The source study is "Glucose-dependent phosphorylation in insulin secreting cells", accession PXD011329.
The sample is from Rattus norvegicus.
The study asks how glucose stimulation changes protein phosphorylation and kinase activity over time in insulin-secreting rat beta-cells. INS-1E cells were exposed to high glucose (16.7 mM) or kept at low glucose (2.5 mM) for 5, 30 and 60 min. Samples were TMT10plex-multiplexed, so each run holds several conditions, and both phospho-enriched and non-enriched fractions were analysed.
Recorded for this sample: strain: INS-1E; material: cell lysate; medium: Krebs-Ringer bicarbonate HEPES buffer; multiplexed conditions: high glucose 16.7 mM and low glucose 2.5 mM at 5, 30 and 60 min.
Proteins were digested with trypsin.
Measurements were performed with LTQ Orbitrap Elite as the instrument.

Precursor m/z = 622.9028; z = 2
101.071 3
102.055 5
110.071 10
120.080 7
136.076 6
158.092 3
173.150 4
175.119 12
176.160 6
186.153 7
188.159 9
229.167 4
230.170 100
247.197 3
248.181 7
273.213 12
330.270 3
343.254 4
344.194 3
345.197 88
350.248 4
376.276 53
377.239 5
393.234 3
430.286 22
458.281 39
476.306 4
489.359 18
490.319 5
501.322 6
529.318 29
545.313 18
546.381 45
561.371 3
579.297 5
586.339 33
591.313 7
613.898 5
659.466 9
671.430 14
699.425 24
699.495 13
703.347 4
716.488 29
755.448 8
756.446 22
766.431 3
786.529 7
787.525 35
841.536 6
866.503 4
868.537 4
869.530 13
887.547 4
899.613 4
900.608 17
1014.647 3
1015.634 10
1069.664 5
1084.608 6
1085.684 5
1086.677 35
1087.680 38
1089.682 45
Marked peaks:
  376.276 y1 +K(tmt)
  489.359 y2 +L
  546.381 y3 +G
  659.466 y4 +I
  716.488 y5 +G
  787.525 y6 +A
  900.608 y7 +I
  345.197 b1 +(tmt)-D
  458.281 b2 +I
  529.318 b3 +A
  586.339 b4 +G
  699.425 b5 +I
  756.446 b6 +G
  869.530 b7 +L
  430.286 a2
  501.322 a3
  671.430 a5
  841.536 a7
  613.898 precursor-18(2+)
  230.170 cleaved tag
Interpretation: (tmt)-DIAGIGLK(tmt), 99%
Calculated mass: 1243.7906 Da; Precursor error: +0.4 ppm; Bonds covered: 7 of 7; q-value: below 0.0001; Protein match: Cullin-associated NEDD8-dissociated protein 2 (Cand2, Q9R0L4); Observed mass: 1243.791 Da; Residues whose order the peaks leave open: none